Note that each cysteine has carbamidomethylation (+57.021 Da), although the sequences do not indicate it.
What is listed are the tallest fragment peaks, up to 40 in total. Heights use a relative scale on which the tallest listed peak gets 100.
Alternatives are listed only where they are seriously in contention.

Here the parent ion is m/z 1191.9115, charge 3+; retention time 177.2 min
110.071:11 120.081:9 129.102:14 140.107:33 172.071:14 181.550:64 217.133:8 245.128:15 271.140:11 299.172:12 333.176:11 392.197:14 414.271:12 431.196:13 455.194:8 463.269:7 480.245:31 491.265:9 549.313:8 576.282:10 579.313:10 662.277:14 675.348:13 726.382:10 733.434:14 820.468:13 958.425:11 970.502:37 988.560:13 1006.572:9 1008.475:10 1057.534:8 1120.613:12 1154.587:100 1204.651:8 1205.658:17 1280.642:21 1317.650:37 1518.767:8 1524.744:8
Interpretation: NALIHK[Propionyl]SSVNCPFSSQDMK[Propionyl]YPSPFFVFGEK
ID confidence: 0.90
Monoisotopic mass: 3572.7108 Da
Mass error: +0.5 ppm
Cleavages seen: 15 of 29
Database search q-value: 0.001
Measured neutral mass: 3572.713 Da
Interpreted peaks: 110.071 -> imm. H, 120.081 -> imm. F, 129.102 -> y1-H2O, 217.133 -> internal PF-CO, 245.128 -> internal PF, 299.172 -> b3, 333.176 -> y3, 392.197 -> internal PFF, 431.196 -> internal DMK[Propionyl], 480.245 -> y4, 491.265 -> internal PFFV, 549.313 -> b5, 576.282 -> internal MK[Propionyl]YP, 579.313 -> y5, 662.277 -> internal PFSSQD, 675.348 -> internal PSPFFV, 726.382 -> y6, 733.434 -> b6, 820.468 -> b7, 970.502 -> y8, 988.560 -> b9-H2O, 1006.572 -> b9, 1057.534 -> y9, 1120.613 -> b10, 1154.587 -> y10, 1280.642 -> b11, 1317.650 -> y11

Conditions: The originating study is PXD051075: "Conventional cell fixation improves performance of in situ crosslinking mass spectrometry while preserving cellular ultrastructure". The study's record names Escherichia coli and Homo sapiens. Sample conditions: strain: A549; material: cells; treatment: 4% formaldehyde fixation; dose: 1 mM labeling reagent; time: 30 min labeling; medium: Ham's F-12K with 10% FBS. The peptides come from proteins digested with trypsin. Spectra were recorded on Orbitrap Eclipse using HCD fragmentation.